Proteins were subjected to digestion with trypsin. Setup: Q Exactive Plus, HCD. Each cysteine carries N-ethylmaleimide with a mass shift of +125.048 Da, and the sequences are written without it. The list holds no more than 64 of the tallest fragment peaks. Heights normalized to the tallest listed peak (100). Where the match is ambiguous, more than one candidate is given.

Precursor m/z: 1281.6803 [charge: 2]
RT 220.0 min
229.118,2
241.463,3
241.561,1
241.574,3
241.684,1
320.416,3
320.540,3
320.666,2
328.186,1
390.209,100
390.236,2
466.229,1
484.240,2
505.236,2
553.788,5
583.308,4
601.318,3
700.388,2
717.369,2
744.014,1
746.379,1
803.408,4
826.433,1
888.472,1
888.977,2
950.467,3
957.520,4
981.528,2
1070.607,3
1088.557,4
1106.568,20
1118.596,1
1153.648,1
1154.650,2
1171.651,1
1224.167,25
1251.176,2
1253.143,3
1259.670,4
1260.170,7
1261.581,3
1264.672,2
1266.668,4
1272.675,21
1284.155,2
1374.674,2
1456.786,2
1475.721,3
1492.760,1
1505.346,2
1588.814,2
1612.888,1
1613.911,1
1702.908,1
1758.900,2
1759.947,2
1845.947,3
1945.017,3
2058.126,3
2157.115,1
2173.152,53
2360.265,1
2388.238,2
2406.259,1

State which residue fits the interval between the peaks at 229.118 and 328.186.
It works out to 99.068, which fits valine (V) (residue mass 99.068).

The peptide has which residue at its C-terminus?
Arginine (R)

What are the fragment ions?
y4 at 390.209, y5 +D at 505.236, y8 +GAL at 746.379, y10 +FG at 950.467, y11 +R at 1106.568, y15 at 1492.760, y18++ +GLL at 888.472, y20++ +VS at 981.528, y25++ at 1224.167, b2 +DL at 229.118, b3 +V at 328.186, b6 +SSV at 601.318, b7 +V at 700.388, b10 +SGL at 957.520, b11 +L at 1070.607, b12 +T at 1171.651, b15 +IGD at 1456.786, b16 +R at 1612.888, b17 +F at 1759.947, b21 at 2058.126, b22 +D at 2173.152, b25 +GSA at 2388.238, y11-H2O at 1088.557, y13-NH3 at 1261.581, y14-NH3 at 1374.674, y15-NH3 at 1475.721, y16-NH3 at 1588.814, y18-NH3 at 1758.900, y19-NH3 at 1845.947, b5-H2O at 484.240, b6-H2O at 583.308, b9-H2O at 826.433, b12-H2O at 1153.648, precursor-H2O++ at 1272.675, y18++ 13C at 888.977, b12-H2O 13C at 1154.650

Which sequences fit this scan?
DLVSSVVSGLLTIGDRFGGALDGSAR 99%

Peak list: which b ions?
b2, b3, b6, b7, b10, b11, b12, b15, b16, b17, b21, b22 and b25.

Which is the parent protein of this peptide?
ATP-citrate synthase (Q6AWP8), residues 931 to 956 (other genes whose proteins hold it: 1).

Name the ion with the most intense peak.
Peak m/z 390.209 -> y4: the last 4 residues (GSAR), charge 1+.

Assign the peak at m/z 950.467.
It is y10 at m/z 950.467: the last 10 residues (FGGALDGSAR), charge 1+.